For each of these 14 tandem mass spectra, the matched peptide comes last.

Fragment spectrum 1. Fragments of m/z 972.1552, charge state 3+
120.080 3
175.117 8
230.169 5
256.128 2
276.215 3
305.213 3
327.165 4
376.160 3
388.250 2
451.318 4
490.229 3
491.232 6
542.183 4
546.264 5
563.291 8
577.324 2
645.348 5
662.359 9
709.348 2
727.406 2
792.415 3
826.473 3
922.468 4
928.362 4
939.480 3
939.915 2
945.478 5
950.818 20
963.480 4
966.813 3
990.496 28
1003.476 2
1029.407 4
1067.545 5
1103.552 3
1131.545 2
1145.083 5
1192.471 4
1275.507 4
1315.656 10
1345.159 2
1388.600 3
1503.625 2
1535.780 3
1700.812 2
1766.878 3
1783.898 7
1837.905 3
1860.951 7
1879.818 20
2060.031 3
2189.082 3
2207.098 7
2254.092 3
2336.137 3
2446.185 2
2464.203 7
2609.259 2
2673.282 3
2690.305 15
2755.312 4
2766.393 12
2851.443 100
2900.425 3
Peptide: [TMTpro]-M[Oxidation]QEFFQPASGRPLDAQEVPFGSR
Estimated confidence: 90%
From protein: Leiomodin-3 (Lmod3, E9QA62)
Identified fragments: imm(F) 120.080 | y1 175.117 | internal PAS 256.128 | cleaved tag 305.213 | y5-NH3 546.264 | y5 563.291 | b3-CH4SO 645.348 | y6 662.359 | b3 709.348 | b4-CH4SO 792.415 | b5-CH4SO 939.480 | precursor-CH4SO+++ 950.818 | y9 990.496 | b5 1003.476 | b6-CH4SO 1067.545 | y20++ 1103.552 | b6 1131.545 | y12 1315.656 | b11-CH4SO 1535.780 | y17-NH3 1766.878 | y17 1783.898 | b14-CH4SO 1860.951 | b16-CH4SO 2060.031 | y20-NH3 2189.082 | y22-NH3 2446.185

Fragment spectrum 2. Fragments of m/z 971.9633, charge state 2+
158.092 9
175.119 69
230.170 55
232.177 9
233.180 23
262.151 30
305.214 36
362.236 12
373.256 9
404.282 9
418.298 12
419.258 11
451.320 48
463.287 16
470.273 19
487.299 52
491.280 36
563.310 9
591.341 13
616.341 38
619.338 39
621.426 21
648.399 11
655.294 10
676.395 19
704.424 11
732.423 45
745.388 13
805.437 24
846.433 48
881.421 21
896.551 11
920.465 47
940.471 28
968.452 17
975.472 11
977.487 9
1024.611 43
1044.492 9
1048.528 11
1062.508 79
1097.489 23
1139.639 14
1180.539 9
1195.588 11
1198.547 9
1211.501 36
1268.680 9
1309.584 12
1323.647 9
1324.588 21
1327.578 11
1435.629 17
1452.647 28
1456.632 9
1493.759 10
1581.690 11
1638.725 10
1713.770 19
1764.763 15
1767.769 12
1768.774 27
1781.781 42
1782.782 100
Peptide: [+304.2071]-GEQLC[+45.9877]SETEENVVR
Estimated confidence: 90%
From protein: Ribonucleoside-diphosphate reductase subunit M2 B (Rrm2b, Q6PEE3)
Identified fragments: y1-NH3 158.092 | y1 175.119 | cleaved tag 305.214 | b1 362.236 | y3 373.256 | a2 463.287 | y4-NH3 470.273 | y4 487.299 | b2 491.280 | a3 591.341 | y5 616.341 | b3 619.338 | a4 704.424 | b4 732.423 | y6 745.388 | y7 846.433 | b5 881.421 | b6 968.452 | y8 975.472 | y9-H2O 1044.492 | y9 1062.508 | b7 1097.489 | b8-H2O 1180.539 | b8 1198.547 | y10 1211.501 | b9-H2O 1309.584 | y11 1324.588 | b9 1327.578 | y12-NH3 1435.629 | y12 1452.647 | b10 1456.632 | y13 1581.690

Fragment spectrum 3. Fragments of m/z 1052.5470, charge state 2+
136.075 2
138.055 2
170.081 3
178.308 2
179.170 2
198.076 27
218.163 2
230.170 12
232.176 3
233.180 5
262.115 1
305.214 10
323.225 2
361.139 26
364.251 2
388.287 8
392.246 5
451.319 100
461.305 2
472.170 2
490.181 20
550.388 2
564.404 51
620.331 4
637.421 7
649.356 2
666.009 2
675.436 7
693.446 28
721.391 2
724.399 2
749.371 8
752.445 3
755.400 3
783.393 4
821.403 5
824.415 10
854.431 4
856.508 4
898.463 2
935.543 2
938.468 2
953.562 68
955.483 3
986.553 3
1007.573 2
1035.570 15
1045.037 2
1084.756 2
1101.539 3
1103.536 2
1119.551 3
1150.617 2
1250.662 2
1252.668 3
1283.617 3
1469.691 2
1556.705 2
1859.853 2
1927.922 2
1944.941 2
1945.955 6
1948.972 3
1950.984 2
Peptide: [TMTpro]-SNNYATYYADSVK[TMTpro]
Estimated confidence: 99%
Identified fragments: imm(Y) 136.075 | cleaved tag 305.214 | a1 364.251 | b1 392.246 | y1 451.319 | y2 550.388 | b3 620.331 | y3 637.421 | y4 752.445 | a4 755.400 | b4 783.393 | b5 854.431 | b6 955.483 | y6 986.553 | y8 1250.662

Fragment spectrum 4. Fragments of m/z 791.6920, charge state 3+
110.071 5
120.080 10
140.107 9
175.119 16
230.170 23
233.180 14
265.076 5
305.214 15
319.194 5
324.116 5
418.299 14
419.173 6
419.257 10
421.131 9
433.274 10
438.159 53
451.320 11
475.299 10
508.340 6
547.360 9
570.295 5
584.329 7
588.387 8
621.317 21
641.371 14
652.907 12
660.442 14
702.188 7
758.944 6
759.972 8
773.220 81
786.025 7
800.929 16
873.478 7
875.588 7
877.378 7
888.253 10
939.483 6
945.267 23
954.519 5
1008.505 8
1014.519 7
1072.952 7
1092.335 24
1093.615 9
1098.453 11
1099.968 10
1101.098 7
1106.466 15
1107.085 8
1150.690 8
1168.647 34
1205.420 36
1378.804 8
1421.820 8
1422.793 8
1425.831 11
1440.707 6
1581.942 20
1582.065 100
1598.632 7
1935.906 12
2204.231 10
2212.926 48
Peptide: [+304.2071]-NSDK[+304.2071]DIFGDAC[+45.9877]DNC[+45.9877]R
Estimated confidence: 90%
From protein: Thrombospondin-4 (Thbs4, Q9Z1T2)
Identified fragments: imm(F) 120.080 | y1 175.119 | cleaved tag 305.214 | y2 324.116 | b1 419.257 | y3-NH3 421.131 | y3 438.159 | b3 621.317 | b6++ 641.371 | y5 702.188 | y6 773.220 | b9++ 800.929 | y7 888.253 | y8 945.267 | y9 1092.335 | b5 1168.647 | y10 1205.420 | b12 1935.906

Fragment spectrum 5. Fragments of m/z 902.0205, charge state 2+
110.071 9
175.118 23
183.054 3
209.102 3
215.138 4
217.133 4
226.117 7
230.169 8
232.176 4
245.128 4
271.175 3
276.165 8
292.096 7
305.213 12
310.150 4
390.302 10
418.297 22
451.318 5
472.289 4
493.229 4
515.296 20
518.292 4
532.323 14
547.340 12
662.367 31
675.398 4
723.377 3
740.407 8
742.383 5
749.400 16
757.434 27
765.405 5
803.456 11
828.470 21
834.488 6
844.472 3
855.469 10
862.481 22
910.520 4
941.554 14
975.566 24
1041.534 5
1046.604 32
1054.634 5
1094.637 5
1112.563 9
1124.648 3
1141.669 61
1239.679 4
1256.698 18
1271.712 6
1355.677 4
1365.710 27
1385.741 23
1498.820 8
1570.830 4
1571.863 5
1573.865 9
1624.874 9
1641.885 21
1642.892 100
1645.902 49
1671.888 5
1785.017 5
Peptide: [TMTpro]-LEDSLLAPQPFLR
Estimated confidence: 99%
From protein: Leucine-rich HEV glycoprotein (Lrg1, Q91XL1)
Identified fragments: y1 175.118 | internal PF-CO 217.133 | internal PQ 226.117 | internal PF 245.128 | y2-NH3 271.175 | cleaved tag 305.213 | a1 390.302 | b1 418.297 | y4-NH3 515.296 | y4 532.323 | b2 547.340 | b3 662.367 | y6-NH3 740.407 | b4 749.400 | y6 757.434 | y7 828.470 | a5 834.488 | b5-H2O 844.472 | b5 862.481 | y8 941.554 | b6 975.566 | b7 1046.604 | y9 1054.634 | y10-NH3 1124.648 | y10 1141.669 | y11-NH3 1239.679 | y11 1256.698 | b9 1271.712 | y12 1385.741 | b11-NH3 1498.820

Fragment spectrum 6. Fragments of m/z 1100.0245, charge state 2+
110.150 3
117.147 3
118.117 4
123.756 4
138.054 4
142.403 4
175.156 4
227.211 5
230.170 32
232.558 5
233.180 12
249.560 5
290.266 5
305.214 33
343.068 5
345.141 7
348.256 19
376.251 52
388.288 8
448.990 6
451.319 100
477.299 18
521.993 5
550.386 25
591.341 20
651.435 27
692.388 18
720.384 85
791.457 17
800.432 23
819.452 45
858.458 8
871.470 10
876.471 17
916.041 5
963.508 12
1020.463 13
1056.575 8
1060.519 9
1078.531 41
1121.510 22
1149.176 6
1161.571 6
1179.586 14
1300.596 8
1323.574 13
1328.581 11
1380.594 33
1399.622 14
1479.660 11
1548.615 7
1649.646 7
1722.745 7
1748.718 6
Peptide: [+304.2071]-ATNEVGSDTC[+45.9877]AC[+45.9877]TVK[+304.2071]
Estimated confidence: 90%
From protein: Titin (Ttn, A2ASS6)
Identified fragments: cleaved tag 305.214 | internal TNE 345.141 | a1 348.256 | b1 376.251 | y1 451.319 | b2 477.299 | y2 550.386 | b3 591.341 | y3 651.435 | a4 692.388 | b4 720.384 | a5 791.457 | y4 800.432 | b5 819.452 | b6-H2O 858.458 | y5 871.470 | b6 876.471 | b7 963.508 | y6 1020.463 | b8-H2O 1060.519 | b8 1078.531 | y7 1121.510 | b9-H2O 1161.571 | b9 1179.586 | y9 1323.574 | b10 1328.581 | y10 1380.594 | b11 1399.622 | y11 1479.660 | b12 1548.615 | b13 1649.646 | y13 1722.745 | b14 1748.718

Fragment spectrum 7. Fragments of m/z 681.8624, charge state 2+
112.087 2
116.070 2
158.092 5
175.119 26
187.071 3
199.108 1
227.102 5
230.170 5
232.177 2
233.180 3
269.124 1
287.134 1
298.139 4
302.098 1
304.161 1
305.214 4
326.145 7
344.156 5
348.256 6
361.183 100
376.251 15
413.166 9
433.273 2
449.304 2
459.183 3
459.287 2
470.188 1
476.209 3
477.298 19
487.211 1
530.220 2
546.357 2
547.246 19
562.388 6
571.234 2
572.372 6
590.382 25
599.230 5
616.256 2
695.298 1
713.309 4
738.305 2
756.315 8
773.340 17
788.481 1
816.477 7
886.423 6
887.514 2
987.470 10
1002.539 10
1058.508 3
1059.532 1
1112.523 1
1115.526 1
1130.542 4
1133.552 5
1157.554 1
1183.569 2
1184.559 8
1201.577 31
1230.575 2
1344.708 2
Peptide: [TMTpro]-ATLPEADGER
Estimated confidence: 99%
From protein: Alpha-actinin-2 (Actn2, Q9JI91)
Identified fragments: imm(R-NH3) 112.087 | y1-NH3 158.092 | y1 175.119 | internal AD 187.071 | internal PE-CO 199.108 | internal PE 227.102 | y2-NH3 287.134 | internal PEA 298.139 | internal DGE 302.098 | y2 304.161 | cleaved tag 305.214 | y3-NH3 344.156 | a1 348.256 | y3 361.183 | b1 376.251 | internal PEAD 413.166 | a2 449.304 | y4-NH3 459.183 | b2-H2O 459.287 | internal PEADG 470.188 | y4 476.209 | b2 477.298 | y5-NH3 530.220 | y5 547.246 | a3 562.388 | b3-H2O 572.372 | b3 590.382 | internal PEADGE 599.230 | y7-NH3 756.315 | y7 773.340 | a5 788.481 | b5 816.477 | y8 886.423 | b6 887.514 | y9 987.470 | b7 1002.539

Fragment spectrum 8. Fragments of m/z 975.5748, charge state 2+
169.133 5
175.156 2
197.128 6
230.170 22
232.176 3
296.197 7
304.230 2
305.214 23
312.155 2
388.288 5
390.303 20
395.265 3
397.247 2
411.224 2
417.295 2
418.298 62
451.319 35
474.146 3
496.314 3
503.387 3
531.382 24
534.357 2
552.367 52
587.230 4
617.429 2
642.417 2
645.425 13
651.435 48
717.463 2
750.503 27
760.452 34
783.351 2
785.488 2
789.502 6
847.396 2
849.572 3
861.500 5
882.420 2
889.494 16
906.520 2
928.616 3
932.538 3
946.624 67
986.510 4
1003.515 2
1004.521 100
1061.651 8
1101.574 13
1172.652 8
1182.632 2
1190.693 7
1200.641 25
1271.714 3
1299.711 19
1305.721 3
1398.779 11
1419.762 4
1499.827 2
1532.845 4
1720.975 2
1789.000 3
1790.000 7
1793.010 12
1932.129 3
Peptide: [TMTpro]-LLNDEDPVVVTK[TMTpro]
Estimated confidence: 99%
From protein: Junction plakoglobin (Jup, Q02257)
Identified fragments: internal PV-CO 169.133 | internal PV 197.128 | internal PVV 296.197 | cleaved tag 305.214 | internal DPV 312.155 | a1 390.303 | internal PVVV 395.265 | internal DPVV 411.224 | b1 418.298 | y1 451.319 | internal NDED 474.146 | internal PVVVT 496.314 | a2 503.387 | b2 531.382 | y2-H2O 534.357 | y2 552.367 | a3 617.429 | b3 645.425 | y3 651.435 | y4 750.503 | b4 760.452 | y5 849.572 | a5 861.500 | b5 889.494 | y6-H2O 928.616 | y6 946.624 | b6-H2O 986.510 | b6 1004.521 | y7 1061.651 | b7 1101.574 | a8 1172.652 | b8-H2O 1182.632 | y8 1190.693 | b8 1200.641 | a9 1271.714 | b9 1299.711 | y9 1305.721 | b10 1398.779 | y10 1419.762 | b11 1499.827 | y11 1532.845

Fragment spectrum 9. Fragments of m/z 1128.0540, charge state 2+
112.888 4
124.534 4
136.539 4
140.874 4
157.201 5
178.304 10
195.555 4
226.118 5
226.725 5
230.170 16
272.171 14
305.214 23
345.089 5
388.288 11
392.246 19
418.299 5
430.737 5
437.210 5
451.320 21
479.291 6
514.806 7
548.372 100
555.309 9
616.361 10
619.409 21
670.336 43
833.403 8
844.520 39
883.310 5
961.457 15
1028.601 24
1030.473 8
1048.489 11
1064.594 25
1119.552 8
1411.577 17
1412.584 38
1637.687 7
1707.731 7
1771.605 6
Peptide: [+304.2071]-SYDYQSVC[+45.9877]DPGAAPK[+304.2071]
Estimated confidence: 90%
From protein: Voltage-dependent calcium channel subunit alpha-2/delta-1 (Cacna2d1, O08532)
Identified fragments: internal PGA 226.118 | cleaved tag 305.214 | b1 392.246 | y1 451.320 | y2 548.372 | b2 555.309 | y3 619.409 | b3 670.336 | b4 833.403 | y6 844.520 | b5 961.457 | b6-H2O 1030.473 | b6 1048.489 | b9 1411.577 | b13 1707.731

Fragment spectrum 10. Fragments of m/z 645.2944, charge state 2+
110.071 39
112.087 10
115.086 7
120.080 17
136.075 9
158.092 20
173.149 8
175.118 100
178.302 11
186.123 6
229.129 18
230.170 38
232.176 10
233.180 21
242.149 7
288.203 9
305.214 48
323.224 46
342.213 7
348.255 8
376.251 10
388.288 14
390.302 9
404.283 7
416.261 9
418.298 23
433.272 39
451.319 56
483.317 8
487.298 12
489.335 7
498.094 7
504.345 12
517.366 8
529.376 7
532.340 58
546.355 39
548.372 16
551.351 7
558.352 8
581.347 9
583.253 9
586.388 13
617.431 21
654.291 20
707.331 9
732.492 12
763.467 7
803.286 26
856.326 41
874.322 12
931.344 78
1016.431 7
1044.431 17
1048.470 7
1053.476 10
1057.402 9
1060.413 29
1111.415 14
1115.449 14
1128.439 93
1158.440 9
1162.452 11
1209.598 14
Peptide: [+304.2071]-EC[+45.9877]AC[+45.9877]AGLAR
Estimated confidence: 90%
From protein: HEAT repeat-containing protein 3 (Heatr3, Q8BQM4)
Identified fragments: imm(R-NH3) 112.087 | y1-NH3 158.092 | y1 175.118 | y2-NH3 229.129 | internal AGL 242.149 | cleaved tag 305.214 | y3-NH3 342.213 | y4 416.261 | y5 487.298 | b2 583.253 | b3 654.291 | y7 707.331 | b4 803.286 | y8 856.326 | b5 874.322 | b6 931.344 | a7 1016.431 | b7 1044.431

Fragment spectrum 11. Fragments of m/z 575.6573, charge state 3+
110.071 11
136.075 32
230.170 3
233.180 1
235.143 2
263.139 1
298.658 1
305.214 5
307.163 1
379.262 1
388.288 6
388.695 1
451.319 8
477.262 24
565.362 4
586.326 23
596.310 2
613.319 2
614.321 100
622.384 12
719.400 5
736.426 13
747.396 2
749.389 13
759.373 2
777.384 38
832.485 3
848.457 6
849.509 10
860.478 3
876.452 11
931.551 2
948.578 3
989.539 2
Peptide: [TMTpro]-GDHYVLNGNK[TMTpro]
Estimated confidence: 99%
From protein: Isovaleryl-CoA dehydrogenase, mitochondrial (Ivd, Q9JHI5)
Identified fragments: imm(H) 110.071 | imm(Y) 136.075 | internal YV-CO 235.143 | internal YV 263.139 | b3-H2O++ 298.658 | cleaved tag 305.214 | y1 451.319 | b2 477.262 | y2 565.362 | a3 586.326 | b3-H2O 596.310 | b3 614.321 | y3 622.384 | y4-NH3 719.400 | y4 736.426 | a4 749.389 | b4-H2O 759.373 | b4 777.384 | y5-NH3 832.485 | a5 848.457 | y5 849.509 | b5 876.452 | y6-NH3 931.551 | y6 948.578 | b6 989.539

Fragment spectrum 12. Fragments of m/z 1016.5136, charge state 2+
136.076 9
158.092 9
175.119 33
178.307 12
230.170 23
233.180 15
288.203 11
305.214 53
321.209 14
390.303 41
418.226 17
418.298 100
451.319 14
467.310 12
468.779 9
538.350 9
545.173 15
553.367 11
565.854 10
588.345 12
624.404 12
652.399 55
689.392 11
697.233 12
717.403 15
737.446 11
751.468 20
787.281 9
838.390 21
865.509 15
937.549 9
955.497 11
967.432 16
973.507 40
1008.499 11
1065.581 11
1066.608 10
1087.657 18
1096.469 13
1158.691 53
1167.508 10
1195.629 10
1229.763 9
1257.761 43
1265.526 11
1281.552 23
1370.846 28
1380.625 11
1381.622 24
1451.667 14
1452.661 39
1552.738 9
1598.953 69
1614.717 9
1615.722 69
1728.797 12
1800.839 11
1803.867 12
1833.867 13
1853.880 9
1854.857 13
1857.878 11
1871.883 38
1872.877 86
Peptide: [+304.2071]-LYAVNAEEC[+45.9877]TTLQAR
Estimated confidence: 90%
From protein: Enoyl-CoA delta isomerase 2 (Eci2, Q9WUR2)
Identified fragments: imm(Y) 136.076 | y1-NH3 158.092 | y1 175.119 | cleaved tag 305.214 | a1 390.303 | b1 418.298 | a2 553.367 | y5 588.345 | a3 624.404 | b3 652.399 | y6 689.392 | b4 751.468 | y7 838.390 | b5 865.509 | y8 967.432 | b7 1065.581 | y9 1096.469 | y10 1167.508 | y11 1281.552 | y12 1380.625 | y13 1451.667 | y14 1614.717 | b14 1857.878

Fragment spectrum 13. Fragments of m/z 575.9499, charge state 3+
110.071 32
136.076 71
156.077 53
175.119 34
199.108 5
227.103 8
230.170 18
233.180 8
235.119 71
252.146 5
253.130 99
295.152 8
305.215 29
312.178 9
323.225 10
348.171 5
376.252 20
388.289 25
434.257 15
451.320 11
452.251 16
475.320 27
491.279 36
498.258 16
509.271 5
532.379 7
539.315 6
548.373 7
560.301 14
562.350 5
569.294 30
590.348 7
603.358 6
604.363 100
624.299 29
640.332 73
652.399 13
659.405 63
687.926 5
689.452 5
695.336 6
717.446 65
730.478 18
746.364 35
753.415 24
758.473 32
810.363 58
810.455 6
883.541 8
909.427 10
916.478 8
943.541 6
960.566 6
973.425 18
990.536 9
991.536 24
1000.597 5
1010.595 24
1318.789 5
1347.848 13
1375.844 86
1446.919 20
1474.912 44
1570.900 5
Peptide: [TMTpro]-M[Oxidation]GDADYLAAWHR
Estimated confidence: 99%
From protein: Protein deacetylase HDAC6 (Hdac6, Q9Z2V5)
Identified fragments: imm(H) 110.071 | imm(Y) 136.076 | y1 175.119 | y2-NH3 295.152 | cleaved tag 305.215 | y2 312.178 | b1 452.251 | y3 498.258 | b2 509.271 | b3-CH4SO 560.301 | y4 569.294 | b3 624.299 | y5 640.332 | b4 695.336 | b5-CH4SO 746.364 | y6 753.415 | b5 810.363 | b6-CH4SO 909.427 | y7 916.478 | b6 973.425

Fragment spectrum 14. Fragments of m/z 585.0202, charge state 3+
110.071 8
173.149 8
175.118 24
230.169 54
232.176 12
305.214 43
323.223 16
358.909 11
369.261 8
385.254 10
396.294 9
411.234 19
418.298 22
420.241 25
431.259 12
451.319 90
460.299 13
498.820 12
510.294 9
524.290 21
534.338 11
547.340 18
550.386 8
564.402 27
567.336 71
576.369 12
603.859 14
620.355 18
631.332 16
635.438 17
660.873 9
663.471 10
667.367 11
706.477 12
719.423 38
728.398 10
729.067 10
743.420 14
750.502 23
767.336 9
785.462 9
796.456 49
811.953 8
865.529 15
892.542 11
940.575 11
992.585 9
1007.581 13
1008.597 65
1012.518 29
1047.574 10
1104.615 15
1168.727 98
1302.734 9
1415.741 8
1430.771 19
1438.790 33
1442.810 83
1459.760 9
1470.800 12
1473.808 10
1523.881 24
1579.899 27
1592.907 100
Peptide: [TMTpro]-IEGTRGEAALK[TMTpro]
Estimated confidence: 99%
From protein: Titin (Ttn, A2ASS6)
Identified fragments: cleaved tag 305.214 | b1 418.298 | b5++ 431.259 | y1 451.319 | b7++ 524.290 | b2 547.340 | y2 564.402 | a3 576.369 | y9++ 603.859 | y3 635.438 | y4 706.477 | y6 892.542 | b7 1047.574 | b10 1302.734

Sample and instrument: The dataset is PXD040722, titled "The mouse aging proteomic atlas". Biological source: Mus musculus. Digestion of the proteins employed trypsin. The spectra were recorded on Orbitrap Fusion Lumos.